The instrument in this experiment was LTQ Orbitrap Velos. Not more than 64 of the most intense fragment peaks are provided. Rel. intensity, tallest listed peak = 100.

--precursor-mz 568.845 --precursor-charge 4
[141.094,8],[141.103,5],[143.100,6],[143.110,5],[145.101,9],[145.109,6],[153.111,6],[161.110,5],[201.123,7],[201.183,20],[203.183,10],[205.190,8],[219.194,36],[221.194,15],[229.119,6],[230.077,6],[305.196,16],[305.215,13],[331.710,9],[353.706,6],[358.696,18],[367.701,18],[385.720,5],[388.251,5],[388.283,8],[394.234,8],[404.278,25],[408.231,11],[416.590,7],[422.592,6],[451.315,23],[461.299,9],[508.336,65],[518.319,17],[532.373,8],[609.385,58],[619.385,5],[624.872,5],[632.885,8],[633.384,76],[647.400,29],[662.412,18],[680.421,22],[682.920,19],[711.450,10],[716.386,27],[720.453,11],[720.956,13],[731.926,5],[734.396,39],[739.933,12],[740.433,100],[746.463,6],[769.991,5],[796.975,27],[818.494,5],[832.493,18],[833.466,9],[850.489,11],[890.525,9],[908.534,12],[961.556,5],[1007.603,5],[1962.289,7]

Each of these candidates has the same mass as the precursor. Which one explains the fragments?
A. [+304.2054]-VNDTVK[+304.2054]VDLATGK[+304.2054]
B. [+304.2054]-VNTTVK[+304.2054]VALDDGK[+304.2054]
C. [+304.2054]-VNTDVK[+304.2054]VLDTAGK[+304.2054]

It's A: [+304.2054]-VNDTVK[+304.2054]VDLATGK[+304.2054]. Ion matches (b and y): 18 for A, 6 for B and 15 for C.

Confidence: 0.99
Assignments: int(TV) (201.123) | int(DL) (229.119) | int(ND) (230.077) | y3++ (305.196) | tag ion (305.215) | y4-H2O++ (331.710) | y5-H2O++ (388.251) | b1 (404.278) | y1 (451.315) | y2 (508.336) | b2 (518.319) | int(VK[+304.2054]) (532.373) | y3 (609.385) | b6-NH3++ (624.872) | b6++ (633.384) | int(K[+304.2054]VD) (647.400) | y4-H2O (662.412) | y4 (680.421) | b7++ (682.920) | y8-H2O++ (711.450) | b4-H2O (716.386) | y8++ (720.453) | y8++ isotope (720.956) | b8-NH3++ (731.926) | b4 (734.396) | b8++ (740.433) | int(VK[+304.2054]VD) (746.463) | y9++ (769.991) | b9++ (796.975) | b10++ (832.493) | b5 (833.466) | y6-H2O (890.525) | y6 (908.534) | y7 (1007.603)